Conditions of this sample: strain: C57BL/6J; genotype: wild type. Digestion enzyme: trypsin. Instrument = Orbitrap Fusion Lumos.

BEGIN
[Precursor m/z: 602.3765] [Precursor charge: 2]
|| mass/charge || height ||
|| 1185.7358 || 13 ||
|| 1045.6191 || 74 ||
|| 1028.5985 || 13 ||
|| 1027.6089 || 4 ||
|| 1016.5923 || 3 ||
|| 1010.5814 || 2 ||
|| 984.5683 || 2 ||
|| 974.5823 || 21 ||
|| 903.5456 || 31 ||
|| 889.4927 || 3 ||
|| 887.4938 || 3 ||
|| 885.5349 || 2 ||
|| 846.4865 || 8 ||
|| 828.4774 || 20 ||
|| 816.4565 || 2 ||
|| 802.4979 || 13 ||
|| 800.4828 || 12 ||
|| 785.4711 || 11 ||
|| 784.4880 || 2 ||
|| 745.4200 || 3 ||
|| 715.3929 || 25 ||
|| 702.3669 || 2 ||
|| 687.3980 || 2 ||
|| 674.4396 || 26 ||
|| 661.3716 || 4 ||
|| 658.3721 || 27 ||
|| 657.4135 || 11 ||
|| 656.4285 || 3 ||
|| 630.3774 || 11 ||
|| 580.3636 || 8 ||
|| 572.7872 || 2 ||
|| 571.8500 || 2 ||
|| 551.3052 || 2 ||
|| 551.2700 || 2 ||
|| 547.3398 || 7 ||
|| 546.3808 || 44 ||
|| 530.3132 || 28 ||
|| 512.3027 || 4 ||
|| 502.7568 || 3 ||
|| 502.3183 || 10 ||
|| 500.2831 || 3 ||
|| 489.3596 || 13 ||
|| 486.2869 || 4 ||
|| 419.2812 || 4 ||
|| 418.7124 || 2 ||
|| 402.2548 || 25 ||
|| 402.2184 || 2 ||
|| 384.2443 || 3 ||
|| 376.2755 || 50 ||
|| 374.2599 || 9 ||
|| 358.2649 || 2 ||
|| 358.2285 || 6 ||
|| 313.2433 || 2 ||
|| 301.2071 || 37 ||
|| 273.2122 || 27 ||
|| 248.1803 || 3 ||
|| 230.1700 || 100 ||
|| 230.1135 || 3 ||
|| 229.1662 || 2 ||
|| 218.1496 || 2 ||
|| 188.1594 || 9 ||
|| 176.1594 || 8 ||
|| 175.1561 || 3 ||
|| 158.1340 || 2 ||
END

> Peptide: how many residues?
7 residues in total.

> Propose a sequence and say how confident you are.
  (+229.16)-ATQQGLK(+229.16), 99%

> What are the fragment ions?
m/z 230.17: whole tag
m/z 376.28: y1
m/z 546.38: y3
m/z 301.21: b1
m/z 903.55: y6
m/z 530.31: b3
m/z 658.37: b4
m/z 273.21: a1
m/z 674.44: y4
m/z 715.39: b5
m/z 402.25: b2
m/z 828.48: b6
m/z 802.50: y5
m/z 489.36: y2
m/z 800.48: a6
m/z 657.41: y4-NH3
m/z 630.38: a4
m/z 785.47: y5-NH3
m/z 502.32: a3
m/z 374.26: a2
m/z 512.30: b3-H2O
m/z 230.11: internal TQ
m/z 656.43: y4-H2O
m/z 384.24: b2-H2O
m/z 358.26: y1-H2O
m/z 885.53: y6-H2O
m/z 687.40: a5